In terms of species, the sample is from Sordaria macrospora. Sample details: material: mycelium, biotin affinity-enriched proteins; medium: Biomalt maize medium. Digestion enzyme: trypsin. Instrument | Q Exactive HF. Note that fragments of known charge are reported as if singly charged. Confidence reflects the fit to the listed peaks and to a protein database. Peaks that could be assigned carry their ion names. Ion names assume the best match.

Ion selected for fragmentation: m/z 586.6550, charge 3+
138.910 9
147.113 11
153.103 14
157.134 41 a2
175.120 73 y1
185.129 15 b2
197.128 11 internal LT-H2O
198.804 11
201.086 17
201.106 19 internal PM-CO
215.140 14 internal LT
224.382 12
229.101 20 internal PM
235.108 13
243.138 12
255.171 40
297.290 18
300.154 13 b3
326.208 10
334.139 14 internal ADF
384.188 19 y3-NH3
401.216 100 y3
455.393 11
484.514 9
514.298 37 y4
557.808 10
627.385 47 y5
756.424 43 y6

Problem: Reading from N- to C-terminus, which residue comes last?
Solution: Arginine (R)

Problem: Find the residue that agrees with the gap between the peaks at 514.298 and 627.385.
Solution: Gap: 113.087 | Match: leucine or isoleucine (L/I) | Residue mass: 113.084

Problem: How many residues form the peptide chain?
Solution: It contains 15 residues.

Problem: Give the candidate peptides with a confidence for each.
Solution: IADFLTPMLELIPER
Confidence: 0.99